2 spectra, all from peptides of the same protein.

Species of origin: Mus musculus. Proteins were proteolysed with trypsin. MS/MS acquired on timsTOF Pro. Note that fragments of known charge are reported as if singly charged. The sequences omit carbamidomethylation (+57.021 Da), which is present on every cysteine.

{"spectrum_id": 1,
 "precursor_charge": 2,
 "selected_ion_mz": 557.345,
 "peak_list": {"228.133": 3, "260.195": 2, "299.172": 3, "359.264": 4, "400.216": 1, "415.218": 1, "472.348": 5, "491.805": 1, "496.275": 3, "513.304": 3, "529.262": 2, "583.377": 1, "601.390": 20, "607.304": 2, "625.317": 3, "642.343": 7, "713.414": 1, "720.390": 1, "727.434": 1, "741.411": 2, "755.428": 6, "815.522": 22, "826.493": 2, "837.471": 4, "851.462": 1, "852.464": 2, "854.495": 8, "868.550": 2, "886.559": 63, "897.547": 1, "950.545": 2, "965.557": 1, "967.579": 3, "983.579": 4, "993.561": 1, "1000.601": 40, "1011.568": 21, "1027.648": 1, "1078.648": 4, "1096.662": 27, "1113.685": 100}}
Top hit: LNAK(+86.04)EIVLK
Confidence: good, 90%
What each peak is: 1113.685: precursor | 886.559: y7 | 1000.601: y8 | 815.522: y6 | 601.390: y5 | 854.495: b7 | 642.343: b5 | 755.428: b6 | 472.348: y4 | 359.264: y3 | 837.471: b7-NH3 | 983.579: y8-NH3 | 228.133: b2 | 625.317: b5-NH3 | 513.304: b4 | 967.579: b8 | 496.275: b4-NH3 | 299.172: b3 | 868.550: y7-H2O | 260.195: y2 | 529.262: int. NAK(+86.04)E | 950.545: b8-NH3 | 400.216: int. NAK(+86.04) | 727.434: a6 | 415.218: int. AK(+86.04)E | 583.377: y5-H2O

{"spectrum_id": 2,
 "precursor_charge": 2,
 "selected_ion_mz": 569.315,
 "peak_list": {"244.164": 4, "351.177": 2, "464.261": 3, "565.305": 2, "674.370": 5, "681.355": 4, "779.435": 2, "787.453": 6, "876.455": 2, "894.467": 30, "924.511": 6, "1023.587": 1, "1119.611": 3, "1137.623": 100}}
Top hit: GGVHLTK(+86.04)DPK
Confidence: good, 90%
What each peak is: 1137.623: precursor | 894.467: b8 | 787.453: y6 | 924.511: y7 | 674.370: y5 | 244.164: y2 | 464.261: b5 | 779.435: b7 | 351.177: b4 | 876.455: b8-H2O | 565.305: b6 | 1023.587: y8

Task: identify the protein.
Succinate--CoA ligase [GDP-forming] subunit beta, mitochondrial (Suclg2, Q9Z2I8).

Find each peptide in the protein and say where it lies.
LNAKEIVLK (76-84), GGVHLTKDPK (103-112).

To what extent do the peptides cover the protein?
Coverage: 19 of 433 residues, 4%.